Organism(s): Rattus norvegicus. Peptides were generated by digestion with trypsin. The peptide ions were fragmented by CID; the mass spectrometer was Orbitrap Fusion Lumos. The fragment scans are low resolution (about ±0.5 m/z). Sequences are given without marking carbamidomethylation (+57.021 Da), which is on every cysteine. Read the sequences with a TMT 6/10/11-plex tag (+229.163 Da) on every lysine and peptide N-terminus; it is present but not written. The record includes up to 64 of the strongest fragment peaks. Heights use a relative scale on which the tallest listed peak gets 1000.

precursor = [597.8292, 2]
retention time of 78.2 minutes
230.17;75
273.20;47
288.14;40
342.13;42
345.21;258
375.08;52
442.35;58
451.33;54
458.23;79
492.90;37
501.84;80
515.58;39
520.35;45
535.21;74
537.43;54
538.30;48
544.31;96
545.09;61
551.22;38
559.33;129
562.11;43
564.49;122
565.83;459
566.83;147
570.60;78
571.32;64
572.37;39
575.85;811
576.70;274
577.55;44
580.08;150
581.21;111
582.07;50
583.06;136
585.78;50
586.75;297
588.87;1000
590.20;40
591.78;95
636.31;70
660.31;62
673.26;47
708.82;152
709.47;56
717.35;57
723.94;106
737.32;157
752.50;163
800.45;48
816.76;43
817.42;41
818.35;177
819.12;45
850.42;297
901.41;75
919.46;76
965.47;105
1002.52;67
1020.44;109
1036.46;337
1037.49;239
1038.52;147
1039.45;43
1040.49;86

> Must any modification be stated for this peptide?
No, nothing to report.

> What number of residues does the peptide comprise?
It has 9 residues.

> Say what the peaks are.
535.21 [y5], 636.31 [y6], 737.32 [y7], 850.42 [y8], 345.21 [b1], 458.23 [b2], 559.33 [b3], 660.31 [b4], 717.35 [b5], 818.35 [b6], 919.46 [b7], 1020.44 [b8], 800.45 [b6-H2O], 901.41 [b7-H2O], 1002.52 [b8-H2O], 588.87 [precursor-H2O 2+]

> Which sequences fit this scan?
1. DLTTGTTTR | very high

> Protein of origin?
Small ribosomal subunit protein RACK1 (Rack1, P63245), residues 91 to 99.

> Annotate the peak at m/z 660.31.
At m/z 660.31 the ion is b4, which denotes the first 4 residues (DLTT), charge 1+.